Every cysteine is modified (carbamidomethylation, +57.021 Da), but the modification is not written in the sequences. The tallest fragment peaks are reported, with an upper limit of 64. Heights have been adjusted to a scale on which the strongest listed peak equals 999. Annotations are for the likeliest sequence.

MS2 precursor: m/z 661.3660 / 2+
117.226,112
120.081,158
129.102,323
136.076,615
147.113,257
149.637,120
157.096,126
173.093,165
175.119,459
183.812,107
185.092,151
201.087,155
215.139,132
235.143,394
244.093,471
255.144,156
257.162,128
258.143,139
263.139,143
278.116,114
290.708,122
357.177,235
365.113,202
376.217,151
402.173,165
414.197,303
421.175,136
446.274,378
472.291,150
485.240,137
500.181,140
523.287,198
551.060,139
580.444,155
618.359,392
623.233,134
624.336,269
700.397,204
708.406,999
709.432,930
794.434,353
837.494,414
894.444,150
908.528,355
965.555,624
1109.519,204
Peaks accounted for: 175.119 is y1 +R; 709.432 is y7; 837.494 is y9 +GA; 908.528 is y10 +A; 965.555 is y11 +G; 244.093 is b2 +[Carbamyl]-AE; 357.177 is b3 +L; 414.197 is b4 +G; 485.240 is b5 +A
Best hit: [Carbamyl]-AELGAGAPPAVVAR, probability 0.40
Observed mass: 1320.717 Da

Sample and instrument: Material from Homo sapiens was analysed. The sample: strain: OSU-CLL; material: cells; treatment: alkyne-tagged analog 19; time: 2 h; extract: click-chemistry biotin azide streptavidin pull-down, tryptic digest. Proteolysis was carried out with trypsin. MS/MS on Orbitrap Fusion Lumos, fragmentation by HCD.